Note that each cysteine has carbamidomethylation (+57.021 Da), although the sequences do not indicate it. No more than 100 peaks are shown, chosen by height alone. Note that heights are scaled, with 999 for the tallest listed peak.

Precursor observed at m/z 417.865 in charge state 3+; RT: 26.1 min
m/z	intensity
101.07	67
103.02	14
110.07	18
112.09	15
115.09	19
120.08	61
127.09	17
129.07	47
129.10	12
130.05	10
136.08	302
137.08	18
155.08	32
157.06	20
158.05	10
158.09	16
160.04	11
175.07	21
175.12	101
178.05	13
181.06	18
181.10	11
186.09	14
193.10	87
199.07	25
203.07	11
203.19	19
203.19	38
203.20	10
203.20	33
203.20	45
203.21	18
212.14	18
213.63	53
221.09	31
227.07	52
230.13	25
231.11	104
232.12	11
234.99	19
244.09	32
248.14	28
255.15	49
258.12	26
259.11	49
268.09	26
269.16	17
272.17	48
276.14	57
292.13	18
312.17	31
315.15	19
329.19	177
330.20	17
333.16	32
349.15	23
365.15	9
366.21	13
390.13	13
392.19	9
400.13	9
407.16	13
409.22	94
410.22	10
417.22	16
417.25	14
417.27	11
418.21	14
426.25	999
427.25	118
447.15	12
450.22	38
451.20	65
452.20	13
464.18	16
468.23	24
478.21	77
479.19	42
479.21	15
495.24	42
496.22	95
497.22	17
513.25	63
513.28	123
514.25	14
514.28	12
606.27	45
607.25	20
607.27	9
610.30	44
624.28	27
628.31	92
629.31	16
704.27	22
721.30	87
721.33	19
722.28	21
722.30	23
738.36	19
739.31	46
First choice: QFGYQDSPGPR [0.99]
Chemical formula: C55H78N16O18
Calculated mass: 1250.5680 Da
Explained intensity: 77%
Backbone bonds with an ion: 9 of 10
Protein match: Zinc finger protein 24 (ZNF24, P17028)
Protein positions: 57-67
Taxon: Homo sapiens
Order taken from the database: Q1-F2
Fragment annotation:
m/z 175.12: y1
m/z 272.17: y2
m/z 329.19: y3
m/z 426.25: y4
m/z 213.63: y4++
m/z 513.28: y5
m/z 628.31: y6
m/z 276.14: b2
m/z 333.16: b3
m/z 496.22: b4
m/z 624.28: b5
m/z 739.31: b6
m/z 158.09: y1-NH3
m/z 255.15: y2-NH3
m/z 312.17: y3-NH3
m/z 409.22: y4-NH3
m/z 610.30: y6-H2O
m/z 738.36: y7-H2O
m/z 258.12: b2-H2O
m/z 259.11: b2-NH3
m/z 315.15: b3-H2O
m/z 478.21: b4-H2O
m/z 479.19: b4-NH3
m/z 606.27: b5-H2O
m/z 607.25: b5-NH3
m/z 721.30: b6-H2O
m/z 722.28: b6-NH3
m/z 101.07: a1
m/z 248.14: a2
m/z 468.23: a4
m/z 127.09: int PG-CO
m/z 155.08: int PG
m/z 175.07: int DS-CO
m/z 193.10: int GY-CO
m/z 203.07: int DS
m/z 221.09: int GY
m/z 244.09: int QD
m/z 292.13: int YQ
m/z 349.15: int GYQ
m/z 407.16: int YQD
m/z 464.18: int GYQD
m/z 112.09: R-NH3 immonium
m/z 120.08: F immonium
m/z 136.08: Y immonium
m/z 137.08: Y immonium isotope
m/z 330.20: y3 isotope
m/z 410.22: y4-NH3 isotope
m/z 427.25: y4 isotope
m/z 479.21: b4-H2O isotope
m/z 497.22: b4 isotope
m/z 514.28: y5 isotope
m/z 607.27: b5-H2O isotope
m/z 629.31: y6 isotope
m/z 722.30: b6-H2O isotope

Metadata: Sampled organism(s): Homo sapiens. Experimental condition: strain: U2OS; material: cells; method: Q Exactive HF; fraction: F1. Proteins were proteolysed with trypsin. Fragmented using HCD.